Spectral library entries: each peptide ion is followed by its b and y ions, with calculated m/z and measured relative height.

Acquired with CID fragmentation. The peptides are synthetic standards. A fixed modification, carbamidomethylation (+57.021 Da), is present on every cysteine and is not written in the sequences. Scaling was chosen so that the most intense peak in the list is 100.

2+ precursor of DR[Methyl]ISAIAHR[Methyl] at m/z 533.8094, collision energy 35
189.135 9 y1
286.151 2 b2
326.194 2 y2
391.238 1 y7^2
397.231 2 y3
439.746 9 b8^2
476.296 100 y8^2
510.315 3 y4
581.352 1 y5
668.384 5 y6
670.388 2 b6
741.425 9 b7
781.468 6 y7
878.484 15 b8

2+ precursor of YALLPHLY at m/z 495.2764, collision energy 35
182.081 2 y1
235.108 54 b2
295.165 3 y2
348.192 37 b3
378.226 4 y6^2
404.739 7 b7^2
413.745 2 y7^2
432.224 4 y3
461.276 31 b4
529.277 75 y4
642.361 42 y5
695.388 2 b6
755.445 100 y6
808.472 3 b7
826.482 6 y7

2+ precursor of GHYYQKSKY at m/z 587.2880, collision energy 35
182.081 1 y1
195.088 32 b2
310.176 7 y2
358.151 29 b3
397.208 7 y3
432.704 2 b7^2
490.248 3 y7^2
496.751 100 b8^2
521.214 8 b4
525.303 9 y4
558.777 9 y8^2
649.273 13 b5
653.362 6 y5
777.368 16 b6
816.425 31 y6
864.400 10 b7
979.488 49 y7
992.495 3 b8

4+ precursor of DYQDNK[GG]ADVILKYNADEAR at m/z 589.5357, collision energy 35
175.119 1 y1
188.103 1 y3^2
246.156 9 y2
279.098 11 b2
322.826 1 y8^3
338.156 1 y6^2
375.199 12 y3
398.216 9 y10^3
407.156 6 b3
419.688 3 y7^2
431.238 23 y11^3
439.686 23 b6^2
469.581 4 y12^3
475.204 34 b7^2
483.736 27 y8^2
490.226 19 y4
493.260 7 y13^3
506.591 5 b12^3
522.183 10 b4
532.718 58 b8^2
540.278 100 y9^2
561.263 42 y5
573.972 45 y14^3
582.252 14 b9^2
596.820 33 y10^2
598.960 8 b14^3
611.987 19 y15^3
622.639 6 b15^3
636.226 8 b5
638.794 18 b10^2
646.354 44 y11^2
650.329 47 y16^3
660.981 4 b16^3
675.306 13 y6
693.015 69 y17^3
695.336 21 b11^2
703.867 93 y12^2
727.675 5 b18^3
739.386 46 y13^2
747.370 7 y18^3
759.383 5 b12^2
838.369 14 y7
840.915 3 b13^2
860.455 5 y14^2
878.364 6 b6
897.936 5 b14^2
917.476 2 y15^2
933.455 4 b15^2
949.401 7 b7
966.464 5 y8
990.969 1 b16^2
1064.428 7 b8
1163.496 5 b9

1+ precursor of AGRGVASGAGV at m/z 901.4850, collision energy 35
285.167 43 b3
303.166 6 y4
342.188 12 b4
390.198 15 y5
441.257 10 b5
461.235 37 y6
512.294 24 b6
599.326 28 b7
617.325 24 y8
656.347 17 b8
727.385 48 b9
773.426 67 y9
784.406 100 b10
830.448 20 y10